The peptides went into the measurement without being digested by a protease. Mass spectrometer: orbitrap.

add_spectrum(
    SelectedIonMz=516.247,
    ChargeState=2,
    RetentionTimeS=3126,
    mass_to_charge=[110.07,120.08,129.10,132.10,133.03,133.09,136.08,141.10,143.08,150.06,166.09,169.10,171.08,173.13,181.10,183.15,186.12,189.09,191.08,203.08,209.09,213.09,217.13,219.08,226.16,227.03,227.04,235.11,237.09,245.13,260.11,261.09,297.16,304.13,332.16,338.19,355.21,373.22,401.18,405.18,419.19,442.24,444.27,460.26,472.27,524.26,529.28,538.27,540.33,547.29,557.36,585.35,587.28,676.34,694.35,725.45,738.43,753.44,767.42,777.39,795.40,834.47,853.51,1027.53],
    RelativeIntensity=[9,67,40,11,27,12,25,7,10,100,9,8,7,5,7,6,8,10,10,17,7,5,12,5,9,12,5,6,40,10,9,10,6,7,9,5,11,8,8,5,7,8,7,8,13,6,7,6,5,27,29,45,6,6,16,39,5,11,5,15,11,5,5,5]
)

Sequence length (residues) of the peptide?
Its length is 9 residues.

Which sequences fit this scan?
KPFSSFTSM
Match confidence: very high

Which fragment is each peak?
y1 +M 150.06, y2 +S 237.09, b2 +KP 226.16, b3 +F 373.22, b4 +S 460.26, b5 +S 547.29, b6 +F 694.35, b7 +T 795.40, y2-H2O 219.08, b3-H2O 355.21, b4-H2O 442.24, b5-H2O 529.28, b6-H2O 676.34, b7-H2O 777.39, internal-PFS 332.16, internal-PFSS 419.19, F immonium 120.08